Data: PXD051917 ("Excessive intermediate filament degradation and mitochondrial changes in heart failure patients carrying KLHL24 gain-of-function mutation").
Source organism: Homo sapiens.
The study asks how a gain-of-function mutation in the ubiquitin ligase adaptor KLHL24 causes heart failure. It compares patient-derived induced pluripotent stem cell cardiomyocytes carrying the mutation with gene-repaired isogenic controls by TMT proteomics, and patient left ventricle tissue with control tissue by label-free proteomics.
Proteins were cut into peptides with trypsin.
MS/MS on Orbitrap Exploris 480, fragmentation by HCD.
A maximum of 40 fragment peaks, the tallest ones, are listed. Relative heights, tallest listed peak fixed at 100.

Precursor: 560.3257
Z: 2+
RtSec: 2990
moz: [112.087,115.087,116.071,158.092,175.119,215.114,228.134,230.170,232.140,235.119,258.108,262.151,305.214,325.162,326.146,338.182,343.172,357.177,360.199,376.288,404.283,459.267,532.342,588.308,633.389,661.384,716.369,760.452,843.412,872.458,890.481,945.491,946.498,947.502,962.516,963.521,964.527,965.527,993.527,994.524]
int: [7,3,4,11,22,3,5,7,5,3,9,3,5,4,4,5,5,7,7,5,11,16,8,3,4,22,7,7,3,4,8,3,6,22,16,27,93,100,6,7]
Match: (tmtpro)-VQEVQGR (0.99)
Chemical formula: C41[13C]7H83N13[15N]2O15
Theoretical neutral mass: 1118.6369 Da
Precursor error: -0.0 ppm
Matched intensity: 31%
Bond coverage: 6 of 6
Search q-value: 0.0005
From protein: Titin (TTN, Q8WZ42)
Species: Homo sapiens
Neutral mass: 1118.637 Da
Residues whose order the peaks leave open: none
Labelled peaks: 112.087: imm R-NH3; 158.092: y1-NH3; 175.119: y1; 215.114: y2-NH3; 232.140: y2; 305.214: cleaved tag; 343.172: y3-NH3; 357.177: int QEV; 360.199: y3; 376.288: a1; 404.283: b1; 459.267: y4; 532.342: b2; 588.308: y5; 633.389: a3; 661.384: b3; 716.369: y6; 760.452: b4